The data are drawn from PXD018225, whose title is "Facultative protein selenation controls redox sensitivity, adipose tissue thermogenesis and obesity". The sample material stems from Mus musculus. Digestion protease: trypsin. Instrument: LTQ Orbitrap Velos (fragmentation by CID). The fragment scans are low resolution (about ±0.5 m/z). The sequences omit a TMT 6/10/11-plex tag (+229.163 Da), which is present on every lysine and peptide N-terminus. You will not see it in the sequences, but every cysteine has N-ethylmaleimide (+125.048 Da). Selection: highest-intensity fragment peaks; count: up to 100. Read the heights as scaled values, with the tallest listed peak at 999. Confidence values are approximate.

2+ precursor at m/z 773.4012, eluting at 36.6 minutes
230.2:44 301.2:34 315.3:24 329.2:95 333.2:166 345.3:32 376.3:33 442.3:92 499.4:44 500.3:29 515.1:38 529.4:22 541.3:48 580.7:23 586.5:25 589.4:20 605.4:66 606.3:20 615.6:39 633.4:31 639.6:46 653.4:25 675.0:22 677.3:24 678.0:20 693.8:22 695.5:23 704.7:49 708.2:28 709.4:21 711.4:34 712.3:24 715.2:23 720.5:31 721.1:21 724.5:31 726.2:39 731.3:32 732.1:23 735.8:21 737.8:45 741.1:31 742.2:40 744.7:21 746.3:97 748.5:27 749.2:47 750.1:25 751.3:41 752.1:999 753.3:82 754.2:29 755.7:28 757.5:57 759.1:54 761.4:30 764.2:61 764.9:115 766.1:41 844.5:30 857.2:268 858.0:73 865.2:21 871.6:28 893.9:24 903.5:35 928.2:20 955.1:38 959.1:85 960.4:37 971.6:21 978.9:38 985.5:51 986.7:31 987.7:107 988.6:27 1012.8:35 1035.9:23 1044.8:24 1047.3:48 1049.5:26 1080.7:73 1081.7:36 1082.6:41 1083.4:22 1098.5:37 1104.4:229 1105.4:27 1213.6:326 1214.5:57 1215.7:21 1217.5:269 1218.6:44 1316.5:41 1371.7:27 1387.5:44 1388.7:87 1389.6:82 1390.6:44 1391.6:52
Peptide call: VIGSGCNLDSAR
Match probability: 0.99
Monoisotopic mass: 1544.7820 Da | Intensity explained: 25% | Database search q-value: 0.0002
Fragment annotation:
a1: 301.2
b1: 329.2
y3: 333.2
b2: 442.3
b3: 499.4
b4: 586.5
y8: 960.4
b7: 985.5
y10: 1104.4
y10+i: 1105.4
b9: 1213.6
b9+i: 1214.5
y11: 1217.5
y11+i: 1218.6
b11: 1371.7